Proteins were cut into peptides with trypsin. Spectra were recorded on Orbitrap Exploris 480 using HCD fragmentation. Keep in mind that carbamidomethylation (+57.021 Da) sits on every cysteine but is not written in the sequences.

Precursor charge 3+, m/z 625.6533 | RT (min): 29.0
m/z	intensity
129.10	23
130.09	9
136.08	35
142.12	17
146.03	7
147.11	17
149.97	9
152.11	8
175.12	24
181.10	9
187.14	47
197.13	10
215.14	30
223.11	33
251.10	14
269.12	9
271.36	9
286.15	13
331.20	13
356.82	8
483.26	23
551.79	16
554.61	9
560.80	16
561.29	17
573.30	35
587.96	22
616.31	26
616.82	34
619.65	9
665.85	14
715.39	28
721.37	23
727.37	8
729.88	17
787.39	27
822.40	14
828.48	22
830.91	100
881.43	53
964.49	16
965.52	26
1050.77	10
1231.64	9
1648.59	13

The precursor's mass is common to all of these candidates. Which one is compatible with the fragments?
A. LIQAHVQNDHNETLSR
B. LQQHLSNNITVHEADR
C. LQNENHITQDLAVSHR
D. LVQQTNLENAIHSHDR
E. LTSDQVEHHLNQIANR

Candidate E.

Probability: 0.99
Peak annotations: [(175.12, "y1"), (187.14, "a2"), (197.13, "b2-H2O"), (215.14, "b2"), (483.26, "y8++"), (551.79, "y9++"), (587.96, "y15+++"), (616.31, "y10++"), (616.82, "y10++ isotope"), (619.65, "parent-H2O+++"), (665.85, "y11++"), (715.39, "y6"), (721.37, "y12-NH3++"), (729.88, "y12++"), (787.39, "y13++"), (822.40, "y14-NH3++"), (828.48, "y7"), (830.91, "y14++"), (881.43, "y15++"), (965.52, "y8"), (1231.64, "y10")]